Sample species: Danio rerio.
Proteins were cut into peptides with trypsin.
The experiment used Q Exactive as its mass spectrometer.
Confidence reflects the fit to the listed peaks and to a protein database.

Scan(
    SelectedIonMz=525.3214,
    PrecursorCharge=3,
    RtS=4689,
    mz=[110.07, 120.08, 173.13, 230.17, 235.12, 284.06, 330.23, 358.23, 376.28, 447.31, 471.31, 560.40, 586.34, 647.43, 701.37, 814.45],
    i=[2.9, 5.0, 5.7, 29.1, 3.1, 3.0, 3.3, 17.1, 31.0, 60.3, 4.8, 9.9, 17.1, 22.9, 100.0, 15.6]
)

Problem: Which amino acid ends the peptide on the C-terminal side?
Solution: The residue is lysine (K).

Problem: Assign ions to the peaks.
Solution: 376.28 = y1; 447.31 = y2; 560.40 = y3; 647.43 = y4; 358.23 = b1; 471.31 = b2; 586.34 = b3; 701.37 = b4; 814.45 = b5; 330.23 = a1; 230.17 = cleaved tag

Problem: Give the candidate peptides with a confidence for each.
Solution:
#1 (+229.16)-QIDDILSIAK(+229.16) (very strong)

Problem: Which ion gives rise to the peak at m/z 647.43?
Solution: The m/z 647.43 peak is y4, meaning the last 4 residues (SIAK), charge 1+.

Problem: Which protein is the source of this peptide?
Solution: Aldo-keto reductase family 1 member A1-A (akr1a1a, Q6AZW2), residues 167 to 176.